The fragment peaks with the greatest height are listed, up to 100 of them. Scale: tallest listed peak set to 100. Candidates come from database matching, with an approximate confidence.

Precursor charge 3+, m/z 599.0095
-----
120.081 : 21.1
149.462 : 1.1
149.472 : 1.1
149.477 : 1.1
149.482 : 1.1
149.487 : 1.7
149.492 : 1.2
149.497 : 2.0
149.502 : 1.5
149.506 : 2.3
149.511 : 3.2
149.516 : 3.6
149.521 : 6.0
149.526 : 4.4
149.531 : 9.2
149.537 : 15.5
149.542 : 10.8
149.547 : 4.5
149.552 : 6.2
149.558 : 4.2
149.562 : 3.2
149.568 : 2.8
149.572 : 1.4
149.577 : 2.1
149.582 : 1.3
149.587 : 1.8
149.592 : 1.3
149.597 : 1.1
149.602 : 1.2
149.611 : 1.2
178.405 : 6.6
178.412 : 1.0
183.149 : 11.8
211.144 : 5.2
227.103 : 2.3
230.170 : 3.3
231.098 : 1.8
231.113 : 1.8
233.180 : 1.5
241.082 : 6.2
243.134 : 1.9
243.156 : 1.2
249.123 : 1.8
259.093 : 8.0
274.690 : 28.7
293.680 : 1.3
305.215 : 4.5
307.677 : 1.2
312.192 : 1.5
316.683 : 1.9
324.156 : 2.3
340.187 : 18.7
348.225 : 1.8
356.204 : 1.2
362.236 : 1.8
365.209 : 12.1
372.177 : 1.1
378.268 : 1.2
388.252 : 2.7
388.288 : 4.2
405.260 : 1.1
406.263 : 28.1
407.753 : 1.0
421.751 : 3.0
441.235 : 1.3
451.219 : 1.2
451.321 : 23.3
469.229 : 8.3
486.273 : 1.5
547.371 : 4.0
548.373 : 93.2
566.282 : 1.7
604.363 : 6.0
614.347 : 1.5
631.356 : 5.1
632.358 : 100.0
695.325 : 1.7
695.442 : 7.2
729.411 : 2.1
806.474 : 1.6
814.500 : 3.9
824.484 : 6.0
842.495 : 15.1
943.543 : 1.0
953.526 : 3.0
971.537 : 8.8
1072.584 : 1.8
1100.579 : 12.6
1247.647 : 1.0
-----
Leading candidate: [+304.2071]-TPEPLEEFPK[+304.2071]
Conf.: high, 99%
Molecular formula: C71[13C]14H133N13[15N]4O24
Theoretical neutral mass: 1794.0060 Da
Error: +0.3 ppm
Matched intensity: 73%
Bonds covered: 8 of 9
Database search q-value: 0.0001
Species: Homo sapiens
Measured neutral mass: 1794.007 Da
Order taken from the database: P2-E3
Identified fragments: 451.321 [y1]; 548.373 [y2]; 274.690 [y2(2+)]; 695.442 [y3]; 348.225 [y3(2+)]; 824.484 [y4]; 953.526 [y5]; 406.263 [b1]; 632.358 [b3]; 729.411 [b4]; 842.495 [b5]; 971.537 [b6]; 1100.579 [b7]; 1247.647 [b8]; 806.474 [y4-H2O]; 614.347 [b3-H2O]; 378.268 [a1]; 604.363 [a3]; 814.500 [a5]; 943.543 [a6]; 1072.584 [a7]; 183.149 [int. PL-CO]; 211.144 [int. PL]; 227.103 [int. PE]; 231.098 [int. EE-CO]; 241.082 [int. EE-H2O]; 243.134 [int. LE]; 259.093 [int. EE]; 324.156 [int. PEP]; 340.187 [int. EPL]; 372.177 [int. LEE]; 469.229 [int. EPLE]; 566.282 [int. PEPLE]; 695.325 [int. PEPLEE]; 120.081 [imm F]; 305.215 [tag ion]

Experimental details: Organism(s): Homo sapiens. Enzyme used for proteolysis: trypsin. Fragmentation was carried out by HCD, with Orbitrap Fusion Lumos as the instrument.